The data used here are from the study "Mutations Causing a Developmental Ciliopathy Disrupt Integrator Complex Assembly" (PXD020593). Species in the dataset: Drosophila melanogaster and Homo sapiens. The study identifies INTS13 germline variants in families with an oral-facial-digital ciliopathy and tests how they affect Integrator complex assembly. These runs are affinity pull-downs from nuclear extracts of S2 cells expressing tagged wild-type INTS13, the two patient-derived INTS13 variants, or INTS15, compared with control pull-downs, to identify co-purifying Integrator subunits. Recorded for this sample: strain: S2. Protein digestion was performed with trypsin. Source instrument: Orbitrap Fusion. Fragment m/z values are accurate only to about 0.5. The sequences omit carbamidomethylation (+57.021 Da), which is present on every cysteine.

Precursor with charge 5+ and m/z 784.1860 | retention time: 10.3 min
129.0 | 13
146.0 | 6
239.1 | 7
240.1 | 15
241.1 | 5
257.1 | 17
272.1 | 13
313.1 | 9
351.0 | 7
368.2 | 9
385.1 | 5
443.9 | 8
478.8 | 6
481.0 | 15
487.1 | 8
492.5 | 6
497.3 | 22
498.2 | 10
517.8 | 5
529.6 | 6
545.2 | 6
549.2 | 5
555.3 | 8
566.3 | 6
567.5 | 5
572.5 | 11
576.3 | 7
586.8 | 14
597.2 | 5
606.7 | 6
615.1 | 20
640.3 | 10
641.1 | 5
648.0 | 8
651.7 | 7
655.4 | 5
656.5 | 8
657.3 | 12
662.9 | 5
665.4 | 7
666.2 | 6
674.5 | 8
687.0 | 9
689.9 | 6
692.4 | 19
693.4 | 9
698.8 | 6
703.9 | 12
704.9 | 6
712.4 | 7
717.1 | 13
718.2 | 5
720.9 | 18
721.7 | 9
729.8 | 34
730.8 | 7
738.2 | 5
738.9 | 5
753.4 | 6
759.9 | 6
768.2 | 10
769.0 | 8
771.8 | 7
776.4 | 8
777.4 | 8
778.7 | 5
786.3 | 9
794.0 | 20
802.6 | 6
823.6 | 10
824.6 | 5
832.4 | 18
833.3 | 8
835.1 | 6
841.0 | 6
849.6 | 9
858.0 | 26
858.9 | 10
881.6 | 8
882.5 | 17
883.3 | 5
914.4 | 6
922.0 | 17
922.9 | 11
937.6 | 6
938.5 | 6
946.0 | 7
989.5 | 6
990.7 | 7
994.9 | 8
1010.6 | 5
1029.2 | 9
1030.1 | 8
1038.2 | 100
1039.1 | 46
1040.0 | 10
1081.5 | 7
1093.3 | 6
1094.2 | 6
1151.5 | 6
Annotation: 1038.2: y18++, 729.8: b14++, 858.0: b16++, 497.3: y4, 615.1: b17+++ or b12++, 794.0: b15++, 692.4: y18+++, 832.4: y14++, 922.0: b17++, 586.8: b11++, 272.1: y2, 717.1: b7, 498.2: y4 isotope, 640.3: y11++, 313.1: y5++, 1029.2: y18-H2O++, 881.6: y7, 545.2: b5, 1151.5: y10, 753.4: y6, 989.5: y17++, 718.2: b7 isotope
Peptide: DASRN(deam)GDKQQAGTQQQQPSQVQQQQAAQQQQPKPR (high, 90%)
Mods: deamidation on N5
Chemical formula: C157H258N58O60
Calculated monoisotopic mass: 3915.8920 Da
Backbone bonds with an ion: 16 of 34
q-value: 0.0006
Protein match: Fragile X messenger ribonucleoprotein 1 homolog (Fmr1, Q9NFU0)
Species: Drosophila melanogaster
Neutral mass: 3915.894 Da